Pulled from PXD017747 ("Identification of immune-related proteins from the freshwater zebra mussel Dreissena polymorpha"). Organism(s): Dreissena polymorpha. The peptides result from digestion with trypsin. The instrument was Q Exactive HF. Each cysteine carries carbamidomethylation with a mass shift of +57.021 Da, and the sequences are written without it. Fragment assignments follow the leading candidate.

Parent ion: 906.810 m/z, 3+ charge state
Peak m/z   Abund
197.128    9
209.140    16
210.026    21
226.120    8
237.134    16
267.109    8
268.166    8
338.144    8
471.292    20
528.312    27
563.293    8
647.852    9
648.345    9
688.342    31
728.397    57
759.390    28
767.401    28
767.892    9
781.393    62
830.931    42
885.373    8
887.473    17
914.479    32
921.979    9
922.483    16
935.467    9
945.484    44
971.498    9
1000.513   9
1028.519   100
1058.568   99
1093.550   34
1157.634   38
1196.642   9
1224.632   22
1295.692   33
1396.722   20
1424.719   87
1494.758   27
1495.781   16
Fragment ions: 471.29: y4, 528.31: y5, 688.34: y6, 759.39: y7, 945.48: y9, 1058.57: y10, 1157.63: y11, 647.85: y12(2+), 1494.76: y14, 728.40: b6, 914.48: b7, 1028.52: b8, 563.29: b9(2+), 1224.63: b10, 1295.69: b11, 648.35: b11(2+), 1424.72: b12, 781.39: b13(2+), 830.93: b14(2+), 887.47: b15(2+), 921.98: b16-H2O(2+), 922.48: b16-NH3(2+), 971.50: b17-H2O(2+), 1196.64: a10, 1396.72: a12, 197.13: internal PV, 209.14: internal HV-CO, 237.13: internal HV, 267.11: internal EH, 268.17: internal PVA, 338.14: internal AEH
Best candidate: RVETLEWNPVAEHVISVACGPNIK
ID confidence: 0.99
PTMs: only the fixed ones | Chemical formula: C120H192N34O36S | Intensity explained: 87% | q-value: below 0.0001 | Measured neutral mass: 2717.408 Da